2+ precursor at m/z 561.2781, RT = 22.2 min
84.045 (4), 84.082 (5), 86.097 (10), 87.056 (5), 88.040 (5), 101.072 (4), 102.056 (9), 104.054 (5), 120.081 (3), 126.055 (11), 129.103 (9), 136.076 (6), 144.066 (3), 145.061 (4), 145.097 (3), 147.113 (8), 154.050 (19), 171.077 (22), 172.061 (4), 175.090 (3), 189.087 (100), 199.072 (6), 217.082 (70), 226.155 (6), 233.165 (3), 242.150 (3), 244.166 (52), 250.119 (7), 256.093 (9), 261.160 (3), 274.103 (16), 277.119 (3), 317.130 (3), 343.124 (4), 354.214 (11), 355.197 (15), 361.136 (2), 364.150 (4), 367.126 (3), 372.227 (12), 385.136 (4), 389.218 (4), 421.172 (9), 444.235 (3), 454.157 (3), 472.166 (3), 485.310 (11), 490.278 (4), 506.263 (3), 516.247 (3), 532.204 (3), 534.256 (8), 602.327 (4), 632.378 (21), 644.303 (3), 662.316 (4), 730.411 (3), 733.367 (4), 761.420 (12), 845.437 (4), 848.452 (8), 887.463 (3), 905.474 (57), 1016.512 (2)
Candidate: SEGSEFIQPK, probability 0.99
PTMs: none; Elemental formula: C49H76N12O18; Share of listed intensity explained: 77%; Bonds covered: 8 of 9; Precursor neutral mass: 1120.542 Da; Order taken from the database: S1-E2
Ion assignments: 84.045 -> Imm-E-18, 84.082 -> Imm-K-17, 86.097 -> Imm-L/I, 101.072 -> Imm-Q, 102.056 -> Imm-E, 120.081 -> Imm-F, 129.103 -> y1-18, 145.061 -> int(GS), 147.113 -> y1, 189.087 -> a2, 199.072 -> b2-18, 217.082 -> b2, 226.155 -> y2-18, 233.165 -> int(FI-28), 242.150 -> int(IQ), 244.166 -> y2, 256.093 -> b3-18, 261.160 -> int(FI), 274.103 -> b3, 277.119 -> int(EF), 343.124 -> b4-18, 354.214 -> y3-18, 355.197 -> y3-17, 361.136 -> b4, 364.150 -> int(SEF), 372.227 -> y3, 389.218 -> int(FIQ), 421.172 -> int(GSEF), 444.235 -> y8-18^2, 472.166 -> b5-18, 485.310 -> y4, 632.378 -> y5, 761.420 -> y6, 848.452 -> y7, 887.463 -> y8-18, 905.474 -> y8, 1016.512 -> y9-18

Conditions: The sample material stems from Photorhabdus laumondii. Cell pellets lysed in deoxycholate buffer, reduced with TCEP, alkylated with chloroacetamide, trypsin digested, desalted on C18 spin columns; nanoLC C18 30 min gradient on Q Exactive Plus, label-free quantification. The protease used was trypsin.